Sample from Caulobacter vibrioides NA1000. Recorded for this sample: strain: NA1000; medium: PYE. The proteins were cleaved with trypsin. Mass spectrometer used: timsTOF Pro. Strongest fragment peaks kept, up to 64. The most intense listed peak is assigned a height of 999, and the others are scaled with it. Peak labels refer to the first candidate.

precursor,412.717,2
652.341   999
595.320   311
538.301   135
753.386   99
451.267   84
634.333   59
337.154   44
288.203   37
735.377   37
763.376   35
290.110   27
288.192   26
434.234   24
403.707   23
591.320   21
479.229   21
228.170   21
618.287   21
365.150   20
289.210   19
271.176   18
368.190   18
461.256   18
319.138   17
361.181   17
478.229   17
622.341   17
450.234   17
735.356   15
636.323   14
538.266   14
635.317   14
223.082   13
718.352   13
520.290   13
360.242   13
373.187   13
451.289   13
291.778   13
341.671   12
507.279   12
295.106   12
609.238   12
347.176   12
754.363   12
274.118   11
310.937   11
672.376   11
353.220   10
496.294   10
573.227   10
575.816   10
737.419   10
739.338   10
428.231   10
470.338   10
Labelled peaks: {"288.203": "y2 +LR", "451.267": "y3 +Y", "538.301": "y4 +S", "595.320": "y5 +G", "652.341": "y6 +G", "753.386": "y7 +T", "271.176": "y2-NH3", "520.290": "y4-H2O", "634.333": "y6-H2O", "635.317": "y6-NH3", "735.377": "y7-H2O", "368.190": "y7-H2O^2+", "403.707": "p-H2O^2+"}
Possible sequences:
1. ATGGSYLR	0.99
Mods: none
Share of listed intensity explained: 73%
Protein match: Palmitoyl-protein thioesterase ABHD10, mitochondrial (CCNA_01105, A0A0H3C5J8)
Location: 52-59
Species: Caulobacter vibrioides
Measured neutral mass: 823.419 Da
Stretches of unproven order: L7-R8